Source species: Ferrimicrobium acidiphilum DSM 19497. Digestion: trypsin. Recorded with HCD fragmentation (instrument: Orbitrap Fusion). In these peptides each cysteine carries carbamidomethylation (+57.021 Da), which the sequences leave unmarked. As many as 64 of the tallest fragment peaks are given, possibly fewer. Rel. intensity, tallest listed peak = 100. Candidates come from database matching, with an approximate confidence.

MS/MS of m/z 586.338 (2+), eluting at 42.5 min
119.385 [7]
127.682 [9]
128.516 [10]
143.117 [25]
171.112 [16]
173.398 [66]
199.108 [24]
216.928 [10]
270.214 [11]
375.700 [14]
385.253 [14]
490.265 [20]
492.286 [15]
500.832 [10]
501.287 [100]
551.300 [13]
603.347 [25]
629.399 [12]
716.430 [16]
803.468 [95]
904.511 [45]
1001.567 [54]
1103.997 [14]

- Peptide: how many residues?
  The peptide is 11 residues long.

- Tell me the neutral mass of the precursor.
  The value is 1170.661 Da, the product of (m/z − 1.00728) and 2.

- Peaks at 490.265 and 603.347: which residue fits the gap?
  The gap comes to 113.082. The residue that fits is leucine or isoleucine (L/I), residue mass 113.084.

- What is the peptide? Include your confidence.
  {"GIPTSILDSLR": 0.99}

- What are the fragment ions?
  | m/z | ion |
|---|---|
| 143.117 | a2 |
| 171.112 | b2 |
| 199.108 | internal PT |
| 490.265 | y4 |
| 492.286 | y9-H2O++ |
| 501.287 | y9++ |
| 603.347 | y5 |
| 716.430 | y6 |
| 803.468 | y7 |
| 904.511 | y8 |
| 1001.567 | y9 |

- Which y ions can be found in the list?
  y4, y5, y6, y7, y8 and y9.